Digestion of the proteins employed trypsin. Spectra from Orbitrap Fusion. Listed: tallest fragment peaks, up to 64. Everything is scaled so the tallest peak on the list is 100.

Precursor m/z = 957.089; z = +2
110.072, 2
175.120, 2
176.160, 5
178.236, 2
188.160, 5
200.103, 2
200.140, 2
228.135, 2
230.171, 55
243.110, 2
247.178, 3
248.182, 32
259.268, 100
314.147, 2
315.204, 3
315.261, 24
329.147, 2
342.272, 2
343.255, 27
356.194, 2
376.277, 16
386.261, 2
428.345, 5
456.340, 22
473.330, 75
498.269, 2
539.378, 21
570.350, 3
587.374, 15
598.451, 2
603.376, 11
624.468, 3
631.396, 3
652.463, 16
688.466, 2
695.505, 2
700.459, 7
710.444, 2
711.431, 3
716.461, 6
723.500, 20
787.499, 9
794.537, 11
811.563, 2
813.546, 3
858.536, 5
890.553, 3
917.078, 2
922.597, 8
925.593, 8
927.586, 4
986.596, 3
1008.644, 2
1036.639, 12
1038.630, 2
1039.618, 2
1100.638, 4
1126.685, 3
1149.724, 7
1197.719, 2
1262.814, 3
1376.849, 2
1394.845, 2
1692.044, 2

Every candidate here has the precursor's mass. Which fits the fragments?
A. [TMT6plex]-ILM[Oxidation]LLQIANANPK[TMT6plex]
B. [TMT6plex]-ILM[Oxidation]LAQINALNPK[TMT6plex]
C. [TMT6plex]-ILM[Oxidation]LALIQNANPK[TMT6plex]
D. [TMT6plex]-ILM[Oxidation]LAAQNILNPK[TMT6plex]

D, namely [TMT6plex]-ILM[Oxidation]LAAQNILNPK[TMT6plex]. Ion types: b and y; matched: 8 for A, 11 for B, 10 for C and 16 for D.

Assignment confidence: 99%
Labelled peaks:
mz,ion
376.277,y1
473.330,y2
587.374,y3
700.459,y4
813.546,y5
927.586,y6
1126.685,y8
1197.719,y9
343.255,b1
456.340,b2
603.376,b3
716.461,b4
787.499,b5
858.536,b6
986.596,b7
1100.638,b8
570.350,y3-NH3
539.378,b3-CH4SO
652.463,b4-CH4SO
723.500,b5-CH4SO
794.537,b6-CH4SO
922.597,b7-CH4SO
1036.639,b8-CH4SO
1149.724,b9-CH4SO
1262.814,b10-CH4SO
1376.849,b11-CH4SO
315.261,a1
428.345,a2
688.466,a4
200.103,int. AQ
200.140,int. NI-CO
228.135,int. NI
243.110,int. QN
314.147,int. AQN
356.194,int. QNI
230.171,intact tag